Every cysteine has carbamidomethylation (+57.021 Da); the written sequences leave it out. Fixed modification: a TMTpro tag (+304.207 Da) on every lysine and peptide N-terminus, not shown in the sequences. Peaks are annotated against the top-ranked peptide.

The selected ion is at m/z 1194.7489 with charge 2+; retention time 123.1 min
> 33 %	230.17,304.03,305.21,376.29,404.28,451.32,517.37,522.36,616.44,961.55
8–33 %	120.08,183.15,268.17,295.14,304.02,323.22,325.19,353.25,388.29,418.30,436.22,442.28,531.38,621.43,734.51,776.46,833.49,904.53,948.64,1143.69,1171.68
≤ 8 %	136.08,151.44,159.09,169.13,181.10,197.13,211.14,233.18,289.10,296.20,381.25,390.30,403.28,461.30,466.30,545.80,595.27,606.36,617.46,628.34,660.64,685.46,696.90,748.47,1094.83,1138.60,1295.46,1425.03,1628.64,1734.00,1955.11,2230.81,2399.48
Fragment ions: y(1) +K (451.32); y(2) +A (522.36); y(3) +V (621.43); y(4) +L (734.51); y(6) +TL (948.64); b(1) +V (404.28); b(2) +L (517.37); b(3) +V (616.44); b(4) +C (776.46); b(5) +G (833.49); b(6) +A (904.53); b(7) +G (961.55); b(9) +PI (1171.68); a(1) (376.29); a(4) (748.47); a(9) (1143.69); internal PI-CO (183.15); internal PI (211.14); internal GPI (268.17); internal CGA (289.10); internal GPIG (325.19); internal PIGI (381.25); cleaved tag (305.21)
Call: VLVCGAGPIGIVTLLVAK
Estimated confidence: 99%
Competing matches: nothing close
Theoretical neutral mass: 2387.4835 Da
From protein: Sorbitol dehydrogenase (Sord, P27867)
Residues: 176-193
Species: Rattus norvegicus
Observed mass: 2387.483 Da
Order taken from the database: P8-I9, G10-V12, T13-L14

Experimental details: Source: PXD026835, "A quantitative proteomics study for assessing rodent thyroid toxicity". Sample species: Rattus norvegicus. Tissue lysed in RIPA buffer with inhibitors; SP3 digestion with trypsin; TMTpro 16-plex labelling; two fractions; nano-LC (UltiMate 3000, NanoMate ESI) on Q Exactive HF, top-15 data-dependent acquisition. Cleaved with trypsin. The fragmentation method was HCD, and the measurements were made on Q Exactive HF.